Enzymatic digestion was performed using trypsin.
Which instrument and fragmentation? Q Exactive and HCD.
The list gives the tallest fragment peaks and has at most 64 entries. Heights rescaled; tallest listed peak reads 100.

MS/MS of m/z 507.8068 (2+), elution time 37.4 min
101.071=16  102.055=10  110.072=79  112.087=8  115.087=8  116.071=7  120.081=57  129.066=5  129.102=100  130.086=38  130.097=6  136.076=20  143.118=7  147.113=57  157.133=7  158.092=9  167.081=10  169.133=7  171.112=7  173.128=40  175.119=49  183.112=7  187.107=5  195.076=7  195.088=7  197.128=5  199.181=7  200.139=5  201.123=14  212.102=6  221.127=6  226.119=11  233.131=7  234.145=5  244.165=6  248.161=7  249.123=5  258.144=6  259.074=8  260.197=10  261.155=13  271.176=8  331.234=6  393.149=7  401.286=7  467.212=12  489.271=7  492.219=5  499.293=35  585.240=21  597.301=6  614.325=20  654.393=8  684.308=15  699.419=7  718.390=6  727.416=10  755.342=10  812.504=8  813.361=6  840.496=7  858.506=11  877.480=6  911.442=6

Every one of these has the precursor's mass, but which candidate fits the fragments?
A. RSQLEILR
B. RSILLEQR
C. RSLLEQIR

A (RSQLEILR). How many b and y ions does each candidate match? 6 for A, 3 for B and 4 for C.

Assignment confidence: 95%
Annotated peaks: imm. Q 101.07; imm. E 102.06; imm. R-17 112.09; y1-17 158.09; y1 175.12; y2-17 271.18; y3 401.29; parent-17^2+ 499.29; b5-17 597.30; b5 614.33; a6 699.42; b6 727.42; a7 812.50; b7 840.50; y7 858.51